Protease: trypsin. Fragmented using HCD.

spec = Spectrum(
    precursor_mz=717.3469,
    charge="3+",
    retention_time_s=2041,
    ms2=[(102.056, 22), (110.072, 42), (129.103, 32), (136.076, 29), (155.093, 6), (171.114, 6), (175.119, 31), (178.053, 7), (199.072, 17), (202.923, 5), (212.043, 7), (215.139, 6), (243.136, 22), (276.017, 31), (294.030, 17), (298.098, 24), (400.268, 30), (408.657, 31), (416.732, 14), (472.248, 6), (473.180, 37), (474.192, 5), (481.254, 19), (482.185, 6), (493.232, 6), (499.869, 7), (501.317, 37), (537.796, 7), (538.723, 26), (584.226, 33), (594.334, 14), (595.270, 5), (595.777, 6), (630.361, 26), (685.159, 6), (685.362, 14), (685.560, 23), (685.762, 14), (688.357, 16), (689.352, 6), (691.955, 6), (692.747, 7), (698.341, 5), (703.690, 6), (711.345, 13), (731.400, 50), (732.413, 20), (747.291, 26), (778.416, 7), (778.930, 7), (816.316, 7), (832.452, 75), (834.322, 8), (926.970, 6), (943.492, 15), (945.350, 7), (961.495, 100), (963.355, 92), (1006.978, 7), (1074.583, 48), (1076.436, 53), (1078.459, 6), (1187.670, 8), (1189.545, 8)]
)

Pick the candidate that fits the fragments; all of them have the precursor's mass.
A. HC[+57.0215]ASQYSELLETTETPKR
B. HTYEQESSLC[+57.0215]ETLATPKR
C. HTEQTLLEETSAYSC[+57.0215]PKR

The answer is A, HC[+57.0215]ASQYSELLETTETPKR. The b and y ion matches total 25 for A, 4 for B and 3 for C.

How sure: 99%
Assigned peaks: 961.495 y8; 963.355 b8; 832.452 y7; 1076.436 b9; 731.400 y6; 1074.583 y9; 110.072 immonium H; 473.180 b8-H2O^2; 501.317 y4; 584.226 b5; 175.119 y1; 408.657 b7-H2O^2; 400.268 y3; 136.076 immonium Y; 630.361 y5; 538.723 b9^2; 747.291 b6; 298.098 b2; 243.136 int(EL); 102.056 immonium E; 481.254 y8^2; 943.492 y8-H2O; 594.334 y10^2; 416.732 y7^2; 711.345 precursor-H2O^3; 1189.545 b10; 834.322 b7; 1187.670 y10; 816.316 b7-H2O; 945.350 b8-H2O; 1006.978 y17^2; 537.796 y9^2; 472.248 y8-H2O^2; 926.970 y16^2; 595.777 b10^2 isotope; 493.232 int(YSEL); 482.185 b8^2; 215.139 int(EL-CO); 595.270 b10^2